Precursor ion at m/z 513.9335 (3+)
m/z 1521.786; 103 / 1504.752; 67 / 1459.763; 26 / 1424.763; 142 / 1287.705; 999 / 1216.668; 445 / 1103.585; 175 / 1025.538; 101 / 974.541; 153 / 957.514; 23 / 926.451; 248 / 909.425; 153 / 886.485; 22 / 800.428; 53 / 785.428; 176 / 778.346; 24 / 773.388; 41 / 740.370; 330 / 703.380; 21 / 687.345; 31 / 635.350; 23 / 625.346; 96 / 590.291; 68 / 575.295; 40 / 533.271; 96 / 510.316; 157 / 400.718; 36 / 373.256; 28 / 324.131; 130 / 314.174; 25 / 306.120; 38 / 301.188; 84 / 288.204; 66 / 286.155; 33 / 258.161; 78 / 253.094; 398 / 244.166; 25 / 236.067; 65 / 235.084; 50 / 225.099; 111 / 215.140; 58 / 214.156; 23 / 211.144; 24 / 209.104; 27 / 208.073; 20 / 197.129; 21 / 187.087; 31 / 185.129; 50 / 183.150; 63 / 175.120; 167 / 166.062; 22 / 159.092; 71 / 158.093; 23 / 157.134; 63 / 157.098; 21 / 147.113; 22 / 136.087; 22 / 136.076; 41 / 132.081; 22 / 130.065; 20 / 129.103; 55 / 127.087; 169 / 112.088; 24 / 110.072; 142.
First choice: DHALEALTRPSSSR, very strong, 99%
Molecular formula: C63H106N22O23
Precursor error: -0.9 ppm
Neutral mass: 1538.779 Da
Residues the ladder does not order: A6-R9, P10-S13
Fragment matches:
| m/z | ion |
|---|---|
| 175.120 | y1 |
| 533.271 | y5 |
| 974.541 | y9 |
| 1103.585 | y10 |
| 1216.668 | y11 |
| 1287.705 | y12 |
| 1424.763 | y13 |
| 253.094 | b2 |
| 324.131 | b3 |
| 158.093 | y1-NH3 |
| 773.388 | y7-NH3 |
| 957.514 | y9-NH3 |
| 635.350 | y12-H2O++ |
| 235.084 | b2-H2O |
| 306.120 | b3-H2O |
| 225.099 | a2 |
| 157.134 | AL-CO internal |
| 185.129 | AL internal |
| 197.129 | LT-H2O internal |
| 209.104 | HA internal |
| 215.140 | LT internal |
| 314.174 | ALE internal |
| 110.072 | Imm-H |
| 112.088 | Imm-R-NH3 |

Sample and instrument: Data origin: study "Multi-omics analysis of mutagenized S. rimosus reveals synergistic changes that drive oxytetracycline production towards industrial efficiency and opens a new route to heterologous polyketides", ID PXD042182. Sample origin: Streptomyces rimosus subsp. rimosus. Experimental condition: material: cells. Proteins were cut into peptides with trypsin. Data were collected on Q Exactive HF. Fragment peaks have been charge-reduced to 1+ wherever their charge could be determined.